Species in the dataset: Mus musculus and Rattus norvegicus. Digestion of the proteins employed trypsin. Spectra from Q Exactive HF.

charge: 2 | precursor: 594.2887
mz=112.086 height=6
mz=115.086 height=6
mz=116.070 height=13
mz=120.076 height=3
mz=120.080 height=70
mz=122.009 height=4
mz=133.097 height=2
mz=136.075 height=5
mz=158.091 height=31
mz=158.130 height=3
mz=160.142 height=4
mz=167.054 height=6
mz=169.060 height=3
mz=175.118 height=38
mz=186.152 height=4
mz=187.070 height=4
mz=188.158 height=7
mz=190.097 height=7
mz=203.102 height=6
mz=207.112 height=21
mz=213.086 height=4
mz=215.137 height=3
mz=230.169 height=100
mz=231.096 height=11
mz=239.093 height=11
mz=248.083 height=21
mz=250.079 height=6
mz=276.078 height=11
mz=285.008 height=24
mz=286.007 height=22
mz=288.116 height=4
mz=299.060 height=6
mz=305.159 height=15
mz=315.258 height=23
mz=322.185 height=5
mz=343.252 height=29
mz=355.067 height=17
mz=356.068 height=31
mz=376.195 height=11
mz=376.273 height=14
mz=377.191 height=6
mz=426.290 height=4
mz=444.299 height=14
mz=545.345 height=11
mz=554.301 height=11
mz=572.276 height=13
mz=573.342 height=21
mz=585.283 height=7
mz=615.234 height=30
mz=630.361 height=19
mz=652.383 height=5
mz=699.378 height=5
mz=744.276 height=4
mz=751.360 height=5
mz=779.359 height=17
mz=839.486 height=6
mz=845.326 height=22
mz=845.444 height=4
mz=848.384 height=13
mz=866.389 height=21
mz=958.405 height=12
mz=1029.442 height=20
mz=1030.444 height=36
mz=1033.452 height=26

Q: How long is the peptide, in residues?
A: Number of residues: 8.

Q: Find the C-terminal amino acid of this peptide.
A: Arginine (R)

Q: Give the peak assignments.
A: {"175.118": "y1 +R", "322.185": "y2 +F", "615.234": "y5 +GC[Methylthio]S", "744.276": "y6 +E", "845.326": "y7 +T", "343.252": "b1 +[TMT6plex]-L", "444.299": "b2 +T", "573.342": "b3 +E", "630.361": "b4 +G", "779.359": "b5 +C[Methylthio]", "866.389": "b6 +S", "158.091": "y1-NH3", "305.159": "y2-NH3", "426.290": "b2-H2O", "848.384": "b6-H2O", "315.258": "a1", "545.345": "a3", "751.360": "a5", "585.283": "prec-H2O++", "169.060": "int(EG-H2O)", "187.070": "int(EG)", "203.102": "int(TE-CO)", "213.086": "int(TE-H2O)", "231.096": "int(TE)", "288.116": "int(TEG)", "112.086": "imm. R-NH3", "120.080": "imm. F", "230.169": "cleaved tag"}

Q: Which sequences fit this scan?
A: [TMT6plex]-LTEGC[Methylthio]SFR (99%)

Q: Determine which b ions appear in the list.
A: b1, b2, b3, b4, b5 and b6.